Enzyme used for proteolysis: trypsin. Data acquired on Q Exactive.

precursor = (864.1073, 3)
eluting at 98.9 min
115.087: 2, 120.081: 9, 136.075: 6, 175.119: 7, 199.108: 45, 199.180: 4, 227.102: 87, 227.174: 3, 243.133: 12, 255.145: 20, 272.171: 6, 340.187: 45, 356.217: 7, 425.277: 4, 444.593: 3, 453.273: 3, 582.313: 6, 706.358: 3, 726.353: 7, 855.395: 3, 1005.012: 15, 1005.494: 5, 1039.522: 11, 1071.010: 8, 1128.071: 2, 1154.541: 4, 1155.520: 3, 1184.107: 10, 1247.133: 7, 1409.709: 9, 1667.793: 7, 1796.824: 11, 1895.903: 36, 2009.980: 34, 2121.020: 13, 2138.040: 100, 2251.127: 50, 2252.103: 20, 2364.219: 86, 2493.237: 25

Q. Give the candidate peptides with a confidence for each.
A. PELIELVEEEVRDALESYGFPR, 99%

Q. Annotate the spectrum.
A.
ion	m/z
imm F	120.081
imm Y	136.075
y1	175.119
a2	199.108
LI-CO internal	199.180
b2	227.102
LI internal	227.174
EL internal	243.133
y2-NH3	255.145
y2	272.171
b3	340.187
ELI internal	356.217
a4	425.277
b4	453.273
b5	582.313
y6	726.353
y7	855.395
y17(2+)	1005.012
y9	1039.522
y10	1154.541
y21(2+)	1247.133
y12	1409.709
y14	1667.793
y15	1796.824
y16	1895.903
y18-NH3	2121.020
y18	2138.040
y19	2251.127
y20	2364.219
y21	2493.237

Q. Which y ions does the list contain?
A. y1, y2, y6, y7, y9, y10, y12, y14, y15, y16, y17, y18, y19, y20 and y21.

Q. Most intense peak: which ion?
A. That's y18 at m/z 2138.040, in other words the last 18 residues (ELVEEEVRDALESYGFPR), charge 1+.

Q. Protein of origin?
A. Elongation factor Tu (tufA, A0A0B7GXP9, Treponema phagedenis), residues 144 to 165.

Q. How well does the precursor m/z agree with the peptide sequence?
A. The error is +1.5 ppm, given a calculated m/z of 864.1060.